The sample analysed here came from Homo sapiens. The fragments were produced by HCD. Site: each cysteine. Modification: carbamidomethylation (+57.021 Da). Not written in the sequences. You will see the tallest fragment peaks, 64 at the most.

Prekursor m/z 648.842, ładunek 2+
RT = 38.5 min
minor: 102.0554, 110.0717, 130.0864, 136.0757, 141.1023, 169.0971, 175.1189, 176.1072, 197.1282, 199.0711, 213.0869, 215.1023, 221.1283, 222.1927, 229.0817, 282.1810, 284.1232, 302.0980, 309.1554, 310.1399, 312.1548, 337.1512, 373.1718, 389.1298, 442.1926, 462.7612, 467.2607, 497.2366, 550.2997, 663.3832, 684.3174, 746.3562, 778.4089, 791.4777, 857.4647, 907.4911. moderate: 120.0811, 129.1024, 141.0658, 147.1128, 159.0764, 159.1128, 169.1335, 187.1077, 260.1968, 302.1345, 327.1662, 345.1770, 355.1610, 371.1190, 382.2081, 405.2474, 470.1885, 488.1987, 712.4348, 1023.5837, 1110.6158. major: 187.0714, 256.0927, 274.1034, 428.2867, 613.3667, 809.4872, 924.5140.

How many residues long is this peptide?
13 residues.

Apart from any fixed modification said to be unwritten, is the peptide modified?
None to report.

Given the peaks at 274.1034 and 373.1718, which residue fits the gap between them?
They sit 99.0684 apart, and that matches valine (V) (residue mass 99.0684).

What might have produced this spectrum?
1. GESVDPVGQPALK	almost certain, 99%

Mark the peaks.
102.0554: imm(E); 129.1024: y1-H2O; 130.0864: y1-NH3; 141.1023: PA-CO internal; 147.1128: y1; 159.0764: a2; 159.1128: SV-CO internal; 169.0971: PA internal; 169.1335: PV-CO internal; 187.0714: b2; 187.1077: SV internal; 197.1282: PV internal; 213.0869: DP internal; 215.1023: VD internal; 256.0927: b3-H2O; 260.1968: y2; 274.1034: b3; 282.1810: PAL internal; 284.1232: SVD-H2O internal; 302.1345: SVD internal; 312.1548: VDP internal; 345.1770: a4; 355.1610: b4-H2O; 373.1718: b4; 382.2081: PVGQ internal; 405.2474: y8²⁺; 428.2867: y4; 462.7612: y9²⁺; 470.1885: b5-H2O; 488.1987: b5; 550.2997: PVGQPA internal; 613.3667: y6; 684.3174: b7; 712.4348: y7; 809.4872: y8; 907.4911: y9-NH3; 924.5140: y9; 1023.5837: y10; 1110.6158: y11